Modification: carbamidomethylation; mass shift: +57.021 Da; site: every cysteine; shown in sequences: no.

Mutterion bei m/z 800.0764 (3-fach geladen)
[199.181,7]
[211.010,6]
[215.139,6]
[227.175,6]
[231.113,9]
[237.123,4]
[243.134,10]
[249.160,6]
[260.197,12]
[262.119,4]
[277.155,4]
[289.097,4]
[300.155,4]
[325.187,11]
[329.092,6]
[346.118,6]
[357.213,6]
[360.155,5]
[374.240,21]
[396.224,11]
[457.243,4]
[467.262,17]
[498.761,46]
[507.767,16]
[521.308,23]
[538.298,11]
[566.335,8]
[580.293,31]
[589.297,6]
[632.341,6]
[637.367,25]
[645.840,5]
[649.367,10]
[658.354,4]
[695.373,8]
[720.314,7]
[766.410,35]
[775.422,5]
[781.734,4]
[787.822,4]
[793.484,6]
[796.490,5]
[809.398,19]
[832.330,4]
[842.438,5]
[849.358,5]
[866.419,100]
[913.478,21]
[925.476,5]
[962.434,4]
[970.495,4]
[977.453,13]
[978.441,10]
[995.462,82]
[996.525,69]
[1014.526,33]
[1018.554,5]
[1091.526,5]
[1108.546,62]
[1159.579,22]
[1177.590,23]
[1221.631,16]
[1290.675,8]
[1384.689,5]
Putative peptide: APVQAAVEFTYLLEGCQFNLK
Reliability: high
PTMs: only the fixed ones
Chemical formula: C110H168N26O32S
Theoretical neutral mass: 2397.2039 Da
Precursor error: +1.5 ppm
Intensity explained: 77%
Bonds covered: 16 of 20
Species: Synechocystis sp.
Stretches of unproven order: A1-Q4, L20-K21
Fragment matches:
  866.419 y7
  995.462 y8
  996.525 b10-H2O
  1108.546 y9
  766.410 b8
  1014.526 b10
  637.367 b7
  521.308 y4
  1177.590 b11
  1159.579 b11-H2O
  374.240 y3
  913.478 b9
  809.398 y6
  467.262 b5
  1221.631 y10
  977.453 y8-H2O
  260.197 y2
  396.224 b4
  538.298 b6
  325.187 y5 2+
  649.367 y5
  243.134 int LE
  978.441 y8-NH3
  1290.675 b12
  199.181 int LL-CO
  227.175 int LL
  632.341 y5-NH3
  346.118 int GCQ
  249.160 int YL-CO
  357.213 y3-NH3
  215.139 int LE-CO
  1091.526 y9-NH3
  1384.689 y11
  300.155 int AVE
  277.155 int YL
  289.097 int CQ
  262.119 int FN

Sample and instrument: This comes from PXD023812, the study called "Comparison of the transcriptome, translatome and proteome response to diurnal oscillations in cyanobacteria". Source species: Synechocystis sp. PCC 6803 substr. GT-I. Sample conditions: strain: PCC 6803 substrain GT-I; material: cells; medium: BG-11; setting: turbidostat photobioreactor, artificial day-night light regime, 7% CO2. Digested with trypsin. The instrument was Q Exactive HF, and the fragmentation method was HCD.